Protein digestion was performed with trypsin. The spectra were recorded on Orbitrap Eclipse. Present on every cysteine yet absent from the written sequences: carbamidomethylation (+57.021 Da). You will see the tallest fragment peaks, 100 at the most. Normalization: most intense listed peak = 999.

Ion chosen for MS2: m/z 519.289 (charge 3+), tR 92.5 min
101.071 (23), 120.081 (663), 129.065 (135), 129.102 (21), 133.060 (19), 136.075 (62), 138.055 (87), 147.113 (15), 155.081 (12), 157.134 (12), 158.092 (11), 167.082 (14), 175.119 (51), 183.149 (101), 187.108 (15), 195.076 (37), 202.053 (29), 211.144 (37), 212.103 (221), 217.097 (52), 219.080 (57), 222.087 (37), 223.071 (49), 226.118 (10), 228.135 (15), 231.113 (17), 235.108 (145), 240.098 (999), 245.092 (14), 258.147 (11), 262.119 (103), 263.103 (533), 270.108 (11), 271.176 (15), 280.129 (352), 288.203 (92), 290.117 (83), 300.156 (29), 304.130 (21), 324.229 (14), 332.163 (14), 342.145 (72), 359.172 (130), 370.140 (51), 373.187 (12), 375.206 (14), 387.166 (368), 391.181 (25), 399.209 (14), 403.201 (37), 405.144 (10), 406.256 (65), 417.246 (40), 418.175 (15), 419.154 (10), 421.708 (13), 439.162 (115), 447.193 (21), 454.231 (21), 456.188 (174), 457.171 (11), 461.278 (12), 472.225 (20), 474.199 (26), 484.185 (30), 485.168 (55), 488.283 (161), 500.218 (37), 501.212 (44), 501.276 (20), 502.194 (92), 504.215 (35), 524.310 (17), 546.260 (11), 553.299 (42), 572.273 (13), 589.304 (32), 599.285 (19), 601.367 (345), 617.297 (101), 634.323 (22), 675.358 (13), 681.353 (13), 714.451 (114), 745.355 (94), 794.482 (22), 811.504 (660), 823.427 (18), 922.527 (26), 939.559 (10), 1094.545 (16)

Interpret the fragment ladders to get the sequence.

The precursor at m/z 519.289, charge 3+, has a neutral mass of 1554.845 Da.

y ions read from the C-terminal end; the starting point is water plus a proton (19.018):
y1 175.119: +156.101 = R
y2 288.203: +113.084 = L/I
y3 417.246: +129.043 = E
y4 488.283: +71.037 = A
y5 601.367: +113.084 = L/I
y6 714.451: +113.084 = L/I
y7 811.504: +97.053 = P
y8 939.559: +128.055 = Q
Between the last y ion and the whole peptide (MH+): 616.29 = an unresolved gap

b-ion series, N-terminus onward, starting at 1.007 (a proton):
b2 219.080: +218.073 = a gap that may be A + M(+15.99), or M + S (this step gives no order)
b3 290.117: +71.037 = A
b4 403.201: +113.084 = L/I
b6 617.297: +214.096 = a gap that may be D + V (this step gives no order)
b7 745.355: +128.058 = Q

The steps fix <gap 218.073>AL<gap 214.096>QPLLAELR, where a mass stands for residues that they leave open. Mass does not tell L from I, so L stands for either.

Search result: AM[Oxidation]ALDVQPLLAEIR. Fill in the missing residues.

218.073: AM[Oxidation], 218.073 by calculation
214.096: DV, 214.095 by calculation
Calculated mass 1554.844 Da; observed 1554.845 Da.

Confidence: 99%
Annotation:
  101.071 imm(Q)
  155.081 b2-64
  158.092 y1-17
  175.119 y1
  219.080 b2
  226.118 b3-64
  262.119 a3
  271.176 y2-17
  288.203 y2
  290.117 b3
  300.156 internal ALD
  324.229 internal PLL
  332.163 internal M[Oxidation]AL
  375.206 a4
  403.201 b4
  406.256 y7^2
  417.246 y3
  447.193 internal M[Oxidation]ALD
  454.231 b5-64
  461.278 y8-18^2
  488.283 y4
  500.218 b5-18
  524.310 internal PLLAE
  553.299 b6-64
  589.304 a6
  599.285 b6-18
  601.367 y5
  617.297 b6
  681.353 b7-64
  714.451 y6
  745.355 b7
  794.482 y7-17
  811.504 y7
  939.559 y8